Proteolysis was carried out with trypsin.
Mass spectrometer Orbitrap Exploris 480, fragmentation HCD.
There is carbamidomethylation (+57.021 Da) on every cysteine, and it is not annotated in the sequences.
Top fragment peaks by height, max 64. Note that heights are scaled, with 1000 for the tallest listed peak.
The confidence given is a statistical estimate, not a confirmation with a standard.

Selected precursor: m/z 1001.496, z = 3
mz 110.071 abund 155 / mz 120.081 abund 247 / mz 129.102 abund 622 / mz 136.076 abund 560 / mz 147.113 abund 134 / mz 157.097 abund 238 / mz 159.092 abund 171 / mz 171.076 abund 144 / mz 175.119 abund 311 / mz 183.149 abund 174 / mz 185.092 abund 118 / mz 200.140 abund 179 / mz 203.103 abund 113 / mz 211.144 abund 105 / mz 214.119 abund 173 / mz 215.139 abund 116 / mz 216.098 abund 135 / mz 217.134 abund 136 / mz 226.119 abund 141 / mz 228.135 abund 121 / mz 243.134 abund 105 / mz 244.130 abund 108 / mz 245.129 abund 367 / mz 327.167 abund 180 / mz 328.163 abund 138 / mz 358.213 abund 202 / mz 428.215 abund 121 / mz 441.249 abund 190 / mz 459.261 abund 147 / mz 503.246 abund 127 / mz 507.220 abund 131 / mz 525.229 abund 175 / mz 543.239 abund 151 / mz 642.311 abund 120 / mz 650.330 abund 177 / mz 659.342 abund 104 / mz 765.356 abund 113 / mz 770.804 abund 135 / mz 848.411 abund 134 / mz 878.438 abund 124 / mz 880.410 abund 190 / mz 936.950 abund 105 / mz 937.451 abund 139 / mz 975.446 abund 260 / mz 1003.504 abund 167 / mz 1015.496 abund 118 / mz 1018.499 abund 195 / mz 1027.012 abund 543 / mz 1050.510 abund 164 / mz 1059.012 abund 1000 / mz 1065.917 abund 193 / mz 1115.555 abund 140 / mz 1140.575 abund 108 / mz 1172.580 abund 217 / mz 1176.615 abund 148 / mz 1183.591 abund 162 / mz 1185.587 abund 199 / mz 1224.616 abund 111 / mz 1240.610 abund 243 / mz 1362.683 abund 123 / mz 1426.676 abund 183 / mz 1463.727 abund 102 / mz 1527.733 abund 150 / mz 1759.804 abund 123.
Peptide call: GVSTTNVNLPFITMTGEGPAHLDM(ox)NITR - firm
Elemental formula: C128H208N36O43S2
Calculated mass: 3001.4637 Da
Share of listed intensity explained: 76%
Cleavages seen: 16 of 27
Residues the ladder does not order: G1-V2, T4-V7, P10-F11, T13-M14, G16-E17, P19-A20, M24-T27
Interpreted peaks:
immonium H: 110.071
immonium F: 120.081
a2: 129.102
b2: 157.097
y1: 175.119
int(LP-CO): 183.149
int(TT-H2O): 185.092
int(NL-CO): 200.140
int(TT): 203.103
int(LP): 211.144
int(NV): 214.119
int(IT): 215.139
int(TN): 216.098
int(PF-CO): 217.134
b3-H2O: 226.119
int(NL): 228.135
b3: 244.130
int(PF): 245.129
b4-H2O: 327.167
int(NVN): 328.163
int(LPF): 358.213
b5-H2O: 428.215
int(NVNL): 441.249
int(PFIT): 459.261
b6-NH3: 543.239
b7-NH3: 642.311
y5: 650.330
b7: 659.342
y6: 765.356
y16-CH4SO++: 848.411
y7: 878.438
y16++: 880.410
y17++: 936.950
y17++ 13C: 937.451
y8: 1015.496
y19-CH4SO++: 1027.012
y19++: 1059.012
y20++: 1115.555
y21-CH4SO++: 1140.575
y21++: 1172.580
y11-CH4SO: 1176.615
y10: 1183.591
y11: 1240.610
y13-CH4SO: 1362.683
y13: 1426.676
y14-CH4SO: 1463.727
y14: 1527.733
y16: 1759.804